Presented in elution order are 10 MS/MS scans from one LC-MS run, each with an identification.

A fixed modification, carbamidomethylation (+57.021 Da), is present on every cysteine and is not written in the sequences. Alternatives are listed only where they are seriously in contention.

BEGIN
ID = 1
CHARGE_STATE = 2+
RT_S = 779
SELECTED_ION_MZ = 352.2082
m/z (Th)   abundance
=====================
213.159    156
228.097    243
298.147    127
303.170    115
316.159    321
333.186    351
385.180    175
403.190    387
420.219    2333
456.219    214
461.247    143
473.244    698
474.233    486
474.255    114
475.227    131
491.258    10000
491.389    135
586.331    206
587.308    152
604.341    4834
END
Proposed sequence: VLASSAR
Estimated confidence: 0.98
Other contenders: none found
Formula: C29H54N10O10; Theoretical neutral mass: 702.4024 Da; Species: Bos taurus
Ions assigned:
* 333.186 = y3
* 420.219 = y4
* 491.258 = y5
* 604.341 = y6
* 213.159 = b2
* 316.159 = y3-NH3
* 403.190 = y4-NH3
* 473.244 = y5-H2O
* 474.233 = y5-NH3
* 586.331 = y6-H2O
* 587.308 = y6-NH3

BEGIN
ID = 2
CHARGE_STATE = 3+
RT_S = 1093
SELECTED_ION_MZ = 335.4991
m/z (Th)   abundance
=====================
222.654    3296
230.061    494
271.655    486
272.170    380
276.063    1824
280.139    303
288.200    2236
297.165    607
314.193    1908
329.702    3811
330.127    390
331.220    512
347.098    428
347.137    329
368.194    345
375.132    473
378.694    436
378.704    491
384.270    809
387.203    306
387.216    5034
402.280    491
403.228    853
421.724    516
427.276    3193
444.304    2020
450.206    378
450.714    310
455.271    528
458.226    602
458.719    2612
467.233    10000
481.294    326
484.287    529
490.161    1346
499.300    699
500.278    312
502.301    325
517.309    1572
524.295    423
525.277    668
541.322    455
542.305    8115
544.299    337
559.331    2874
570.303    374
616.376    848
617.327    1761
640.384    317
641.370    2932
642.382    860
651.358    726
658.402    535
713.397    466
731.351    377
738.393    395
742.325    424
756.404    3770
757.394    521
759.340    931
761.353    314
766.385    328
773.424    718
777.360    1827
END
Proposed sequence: ACDVDLRR
Estimated confidence: 0.90
Other contenders: none found
Formula: C39H69N15O14S; Theoretical neutral mass: 1003.4869 Da; Species: Candidatus Lokiarchaeum
Ions assigned:
* 331.220 = y2
* 444.304 = y3
* 222.654 = y3²⁺
* 559.331 = y4
* 658.402 = y5
* 329.702 = y5²⁺
* 773.424 = y6
* 387.216 = y6²⁺
* 467.233 = y7²⁺
* 347.098 = b3
* 314.193 = y2-NH3
* 427.276 = y3-NH3
* 541.322 = y4-H2O
* 542.305 = y4-NH3
* 271.655 = y4-NH3²⁺
* 640.384 = y5-H2O
* 641.370 = y5-NH3
* 756.404 = y6-NH3
* 378.704 = y6-NH3²⁺
* 458.226 = y7-H2O²⁺
* 458.719 = y7-NH3²⁺
* 276.063 = internal CD
* 330.127 = internal DVD
* 375.132 = internal CDV
* 484.287 = internal VDLR
* 490.161 = internal CDVD

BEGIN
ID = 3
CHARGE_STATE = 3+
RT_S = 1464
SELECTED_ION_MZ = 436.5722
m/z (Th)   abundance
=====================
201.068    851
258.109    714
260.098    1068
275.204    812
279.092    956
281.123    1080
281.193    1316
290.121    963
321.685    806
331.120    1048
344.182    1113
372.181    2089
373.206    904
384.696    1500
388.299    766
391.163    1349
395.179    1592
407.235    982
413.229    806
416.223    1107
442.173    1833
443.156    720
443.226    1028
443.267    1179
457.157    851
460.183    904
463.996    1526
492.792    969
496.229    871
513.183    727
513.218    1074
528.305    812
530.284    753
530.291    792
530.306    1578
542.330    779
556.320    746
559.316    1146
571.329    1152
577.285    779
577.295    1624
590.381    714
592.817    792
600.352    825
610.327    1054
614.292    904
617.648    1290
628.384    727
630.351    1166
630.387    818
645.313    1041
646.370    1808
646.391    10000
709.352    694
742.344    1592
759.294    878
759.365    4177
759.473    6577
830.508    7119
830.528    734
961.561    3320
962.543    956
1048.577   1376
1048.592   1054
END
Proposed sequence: ASTSMAIGSNIKK
Estimated confidence: 0.99
Other contenders: none found
Formula: C54H98N16O19S; Theoretical neutral mass: 1306.6915 Da; Species: Candidatus Lokiarchaeum
Ions assigned:
* 275.204 = y2
* 388.299 = y3
* 646.391 = y6
* 759.473 = y7
* 830.508 = y8
* 961.561 = y9
* 1048.577 = y10
* 628.384 = y6-H2O
* 610.327 = y12-NH3²⁺
* 460.183 = b5-H2O
* 391.163 = internal TSMA

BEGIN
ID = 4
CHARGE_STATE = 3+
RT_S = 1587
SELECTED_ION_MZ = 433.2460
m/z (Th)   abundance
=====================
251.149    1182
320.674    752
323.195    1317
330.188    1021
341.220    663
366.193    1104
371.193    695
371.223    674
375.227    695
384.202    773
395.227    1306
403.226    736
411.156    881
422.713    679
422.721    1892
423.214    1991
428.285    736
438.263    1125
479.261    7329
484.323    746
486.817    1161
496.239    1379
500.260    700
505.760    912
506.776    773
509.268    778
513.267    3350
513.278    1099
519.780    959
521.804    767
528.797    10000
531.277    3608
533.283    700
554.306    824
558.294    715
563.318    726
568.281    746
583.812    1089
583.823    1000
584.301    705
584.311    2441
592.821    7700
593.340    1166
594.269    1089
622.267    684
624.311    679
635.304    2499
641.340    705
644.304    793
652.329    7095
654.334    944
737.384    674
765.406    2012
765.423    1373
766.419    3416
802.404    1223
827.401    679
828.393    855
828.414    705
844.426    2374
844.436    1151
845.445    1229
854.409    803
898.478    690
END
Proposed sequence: IQVIADETRPR
Estimated confidence: 0.90
Other contenders: none found
Formula: C55H96N18O18; Theoretical neutral mass: 1296.7150 Da; Species: Candidatus Lokiarchaeum
Ions assigned:
* 844.426 = y7
* 422.721 = y7²⁺
* 479.261 = y8²⁺
* 528.797 = y9²⁺
* 592.821 = y10²⁺
* 341.220 = b3
* 641.340 = y5-NH3
* 320.674 = y5-H2O²⁺
* 827.401 = y7-NH3
* 519.780 = y9-H2O²⁺
* 583.823 = y10-H2O²⁺
* 584.311 = y10-NH3²⁺

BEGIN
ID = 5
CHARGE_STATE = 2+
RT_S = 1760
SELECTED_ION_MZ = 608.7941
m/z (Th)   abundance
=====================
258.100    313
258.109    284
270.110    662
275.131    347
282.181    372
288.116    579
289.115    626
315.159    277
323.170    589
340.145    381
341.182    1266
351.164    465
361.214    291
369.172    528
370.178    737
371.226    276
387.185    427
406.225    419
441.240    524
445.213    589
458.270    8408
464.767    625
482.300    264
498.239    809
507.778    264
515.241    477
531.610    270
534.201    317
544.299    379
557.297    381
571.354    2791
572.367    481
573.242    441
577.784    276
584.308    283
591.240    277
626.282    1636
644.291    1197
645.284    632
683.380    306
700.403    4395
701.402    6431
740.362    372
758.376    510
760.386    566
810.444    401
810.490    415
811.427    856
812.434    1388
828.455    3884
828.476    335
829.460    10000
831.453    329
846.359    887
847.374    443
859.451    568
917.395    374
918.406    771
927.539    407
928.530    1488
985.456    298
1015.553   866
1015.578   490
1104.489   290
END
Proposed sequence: ISVACLECHK
Estimated confidence: 0.90
Other contenders: none found
Formula: C50H85N15O16S2; Theoretical neutral mass: 1215.5740 Da; Species: Candidatus Lokiarchaeum
Ions assigned:
* 573.242 = y4
* 846.359 = y6
* 917.395 = y7
* 371.226 = b4
* 282.181 = b3-H2O

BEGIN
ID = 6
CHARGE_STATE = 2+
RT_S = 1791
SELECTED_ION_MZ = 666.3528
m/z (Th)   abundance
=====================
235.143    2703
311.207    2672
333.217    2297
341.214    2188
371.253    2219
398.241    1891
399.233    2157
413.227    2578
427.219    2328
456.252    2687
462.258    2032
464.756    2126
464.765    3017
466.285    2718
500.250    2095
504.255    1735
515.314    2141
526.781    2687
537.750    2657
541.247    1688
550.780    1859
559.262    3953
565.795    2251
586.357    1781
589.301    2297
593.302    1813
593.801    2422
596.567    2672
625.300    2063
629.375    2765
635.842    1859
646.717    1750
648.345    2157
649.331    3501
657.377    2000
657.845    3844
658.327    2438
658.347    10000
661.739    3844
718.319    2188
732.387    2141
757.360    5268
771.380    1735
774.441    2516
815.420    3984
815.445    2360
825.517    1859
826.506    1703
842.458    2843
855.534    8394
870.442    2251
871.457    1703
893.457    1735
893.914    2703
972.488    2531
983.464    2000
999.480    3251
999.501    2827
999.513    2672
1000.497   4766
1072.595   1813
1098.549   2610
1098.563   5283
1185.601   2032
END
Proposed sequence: RLECPTLEVSK
Estimated confidence: 0.99
Other contenders: none found
Formula: C56H98N16O19S; Theoretical neutral mass: 1330.6915 Da; Species: Candidatus Lokiarchaeum
Ions assigned:
* 333.217 = y3
* 462.258 = y4
* 399.233 = b3
* 559.262 = b4
* 757.360 = b6
* 870.442 = b7
* 999.501 = b8
* 500.250 = b8²⁺
* 1098.563 = b9
* 1185.601 = b10
* 593.302 = b10²⁺
* 541.247 = b4-H2O
* 427.219 = b7-NH3²⁺
* 842.458 = a7
* 657.845 = parent-NH3²⁺
* 593.801 = b10²⁺+i

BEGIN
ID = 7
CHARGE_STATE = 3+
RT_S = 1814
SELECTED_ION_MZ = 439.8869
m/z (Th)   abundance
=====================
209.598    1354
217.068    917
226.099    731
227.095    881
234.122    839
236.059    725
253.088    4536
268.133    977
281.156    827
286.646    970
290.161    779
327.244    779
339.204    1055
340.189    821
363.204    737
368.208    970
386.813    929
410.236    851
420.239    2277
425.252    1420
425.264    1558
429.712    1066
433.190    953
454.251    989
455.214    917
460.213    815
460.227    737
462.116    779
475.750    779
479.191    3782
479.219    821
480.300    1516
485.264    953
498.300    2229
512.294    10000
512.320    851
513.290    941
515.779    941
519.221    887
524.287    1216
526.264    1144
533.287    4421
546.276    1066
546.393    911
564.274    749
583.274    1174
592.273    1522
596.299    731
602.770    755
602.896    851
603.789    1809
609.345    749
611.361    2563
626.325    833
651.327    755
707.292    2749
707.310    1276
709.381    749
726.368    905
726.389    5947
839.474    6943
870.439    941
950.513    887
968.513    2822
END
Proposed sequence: DHPEIDVSHLR
Estimated confidence: 0.99
Other contenders: none found
Formula: C56H88N18O19; Theoretical neutral mass: 1316.6473 Da; Species: Candidatus Lokiarchaeum
Ions assigned:
* 425.264 = y3
* 512.294 = y4
* 611.361 = y5
* 726.389 = y6
* 839.474 = y7
* 420.239 = y7²⁺
* 968.513 = y8
* 533.287 = y9²⁺
* 253.088 = b2
* 479.191 = b4
* 592.273 = b5
* 707.292 = b6
* 950.513 = y8-H2O
* 475.750 = y8-H2O²⁺
* 524.287 = y9-H2O²⁺
* 564.274 = a5
* 340.189 = internal PEI
* 455.214 = internal PEID

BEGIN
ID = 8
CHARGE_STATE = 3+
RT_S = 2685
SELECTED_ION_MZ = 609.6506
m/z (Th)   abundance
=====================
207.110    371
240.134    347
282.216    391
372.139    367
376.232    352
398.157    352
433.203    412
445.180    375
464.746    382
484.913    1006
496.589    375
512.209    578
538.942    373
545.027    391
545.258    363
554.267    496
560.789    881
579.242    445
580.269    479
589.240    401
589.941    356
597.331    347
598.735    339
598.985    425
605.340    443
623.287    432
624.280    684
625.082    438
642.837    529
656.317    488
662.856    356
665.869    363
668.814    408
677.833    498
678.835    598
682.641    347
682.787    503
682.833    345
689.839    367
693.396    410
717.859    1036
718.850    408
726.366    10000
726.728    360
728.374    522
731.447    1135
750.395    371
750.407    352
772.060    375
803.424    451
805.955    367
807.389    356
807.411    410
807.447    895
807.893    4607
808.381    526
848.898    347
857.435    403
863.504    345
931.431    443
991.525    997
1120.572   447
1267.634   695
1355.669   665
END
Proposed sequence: IVYPSFEEMQTNLKK
Estimated confidence: 0.99
Other contenders: none found
Formula: C83H131N19O25S; Theoretical neutral mass: 1825.9284 Da; Species: Candidatus Lokiarchaeum
Ions assigned:
* 731.447 = y6
* 991.525 = y8
* 1120.572 = y9
* 560.789 = y9²⁺
* 1267.634 = y10
* 677.833 = y11²⁺
* 726.366 = y12²⁺
* 807.893 = y13²⁺
* 857.435 = y14²⁺
* 717.859 = y12-NH3²⁺

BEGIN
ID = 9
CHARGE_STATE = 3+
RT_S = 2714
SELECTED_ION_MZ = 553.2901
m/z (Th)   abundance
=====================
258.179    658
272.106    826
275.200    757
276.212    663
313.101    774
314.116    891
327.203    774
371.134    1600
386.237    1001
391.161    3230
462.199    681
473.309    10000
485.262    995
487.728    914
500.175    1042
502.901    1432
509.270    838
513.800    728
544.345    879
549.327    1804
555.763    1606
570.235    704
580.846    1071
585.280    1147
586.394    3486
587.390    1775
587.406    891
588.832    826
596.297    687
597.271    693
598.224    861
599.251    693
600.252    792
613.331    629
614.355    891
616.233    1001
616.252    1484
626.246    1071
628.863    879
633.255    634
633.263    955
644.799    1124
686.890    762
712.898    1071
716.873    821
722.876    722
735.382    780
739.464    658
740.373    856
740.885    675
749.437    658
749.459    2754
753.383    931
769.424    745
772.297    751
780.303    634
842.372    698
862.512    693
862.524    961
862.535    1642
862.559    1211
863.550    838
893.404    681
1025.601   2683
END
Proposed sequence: GNNFEAYIYIPTKK
Estimated confidence: 0.90
Other contenders: none found
Formula: C78H116N18O22; Theoretical neutral mass: 1656.8512 Da; Species: Candidatus Lokiarchaeum
Ions assigned:
* 473.309 = y4
* 586.394 = y5
* 749.459 = y6
* 862.535 = y7
* 1025.601 = y8
* 686.890 = y11²⁺
* 633.263 = b6
* 258.179 = y2-NH3
* 735.382 = y12-NH3²⁺
* 616.233 = b6-NH3
* 327.203 = internal PTK
* 391.161 = internal NFE
* 462.199 = internal NFEA

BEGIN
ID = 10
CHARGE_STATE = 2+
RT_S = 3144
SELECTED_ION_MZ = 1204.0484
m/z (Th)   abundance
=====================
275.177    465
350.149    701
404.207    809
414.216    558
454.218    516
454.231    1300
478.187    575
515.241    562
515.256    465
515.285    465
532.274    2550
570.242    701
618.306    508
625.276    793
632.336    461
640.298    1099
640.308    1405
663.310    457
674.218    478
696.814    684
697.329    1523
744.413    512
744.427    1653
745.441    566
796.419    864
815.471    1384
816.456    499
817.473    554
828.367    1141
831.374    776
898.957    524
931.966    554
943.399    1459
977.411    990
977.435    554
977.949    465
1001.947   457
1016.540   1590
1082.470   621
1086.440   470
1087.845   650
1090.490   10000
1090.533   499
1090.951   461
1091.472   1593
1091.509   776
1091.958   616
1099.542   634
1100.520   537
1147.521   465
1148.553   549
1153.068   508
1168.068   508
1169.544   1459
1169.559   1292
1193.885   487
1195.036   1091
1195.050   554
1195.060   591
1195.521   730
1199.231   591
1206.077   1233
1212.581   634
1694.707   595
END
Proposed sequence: LNPEWGMDGDEFSNALVQEQK
Estimated confidence: 0.99
Other contenders: none found
Formula: C104H155N27O37S; Theoretical neutral mass: 2406.0798 Da; Species: Candidatus Lokiarchaeum
Ions assigned:
* 275.177 = y2
* 404.207 = y3
* 532.274 = y4
* 744.427 = y6
* 815.471 = y7
* 1016.540 = y9
* 977.435 = y17²⁺
* 1090.490 = y19²⁺
* 1147.521 = y20²⁺
* 454.231 = b4
* 640.308 = b5
* 697.329 = b6
* 828.367 = b7
* 943.399 = b8
* 515.241 = y4-NH3
* 1195.036 = parent-H2O²⁺
* 1195.521 = parent-NH3²⁺

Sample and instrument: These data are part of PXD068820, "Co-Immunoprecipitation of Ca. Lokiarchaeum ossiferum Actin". The biological material was derived from Candidatus Lokiarchaeum ossiferum. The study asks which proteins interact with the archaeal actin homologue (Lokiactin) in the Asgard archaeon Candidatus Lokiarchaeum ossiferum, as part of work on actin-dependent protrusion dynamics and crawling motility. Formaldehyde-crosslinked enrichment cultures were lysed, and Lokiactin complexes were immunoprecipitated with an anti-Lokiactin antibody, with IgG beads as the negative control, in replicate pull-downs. Recorded for this sample: material: formaldehyde-crosslinked cell lysate; treatment: IgG beads (control); extract: immunoprecipitation, on-bead digest. The proteins underwent trypsin digestion. Instrument of acquisition: timsTOF HT.